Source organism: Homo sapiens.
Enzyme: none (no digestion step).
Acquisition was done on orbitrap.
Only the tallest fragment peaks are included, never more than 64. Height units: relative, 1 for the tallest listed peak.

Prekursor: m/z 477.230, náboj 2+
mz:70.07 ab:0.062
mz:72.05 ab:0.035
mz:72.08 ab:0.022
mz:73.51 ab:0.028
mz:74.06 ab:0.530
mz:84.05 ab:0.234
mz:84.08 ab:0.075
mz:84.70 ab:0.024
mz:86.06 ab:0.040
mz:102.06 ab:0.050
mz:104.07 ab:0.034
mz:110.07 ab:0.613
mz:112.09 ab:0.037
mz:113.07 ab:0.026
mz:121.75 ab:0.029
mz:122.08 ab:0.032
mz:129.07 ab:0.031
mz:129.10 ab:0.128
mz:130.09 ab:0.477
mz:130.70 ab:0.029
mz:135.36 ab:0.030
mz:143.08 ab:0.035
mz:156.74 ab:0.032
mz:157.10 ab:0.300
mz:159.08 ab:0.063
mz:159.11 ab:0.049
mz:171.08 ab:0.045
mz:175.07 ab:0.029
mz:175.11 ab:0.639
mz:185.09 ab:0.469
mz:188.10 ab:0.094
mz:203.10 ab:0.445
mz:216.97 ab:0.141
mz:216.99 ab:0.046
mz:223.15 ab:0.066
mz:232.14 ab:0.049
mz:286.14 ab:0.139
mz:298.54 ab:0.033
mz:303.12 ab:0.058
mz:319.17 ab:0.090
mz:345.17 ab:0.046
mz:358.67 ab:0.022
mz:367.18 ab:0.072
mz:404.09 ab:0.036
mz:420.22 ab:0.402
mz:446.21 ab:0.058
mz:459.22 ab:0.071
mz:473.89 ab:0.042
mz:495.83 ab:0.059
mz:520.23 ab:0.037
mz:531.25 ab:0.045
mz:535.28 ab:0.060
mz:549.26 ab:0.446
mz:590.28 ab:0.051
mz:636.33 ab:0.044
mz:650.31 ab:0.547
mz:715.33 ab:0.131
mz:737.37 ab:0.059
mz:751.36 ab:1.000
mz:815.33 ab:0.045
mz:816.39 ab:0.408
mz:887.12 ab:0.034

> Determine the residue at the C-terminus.
R = arginine.

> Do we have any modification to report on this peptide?
No reportable modification.

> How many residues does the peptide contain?
Length: 9 residues.

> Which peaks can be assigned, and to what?
232.14 -> y2, 319.17 -> y3, 420.22 -> y4, 549.26 -> y5, 650.31 -> y6, 751.36 -> y7, 203.10 -> b2, 531.25 -> y5-H2O, 367.18 -> y7-H2O++, 185.09 -> b2-H2O, 286.14 -> b3-H2O, 74.06 -> a1, 175.11 -> a2, 84.05 -> imm(E-H2O), 102.06 -> imm(E), 112.09 -> imm(R-NH3)

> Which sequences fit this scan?
#1 TTTTETSGR	99%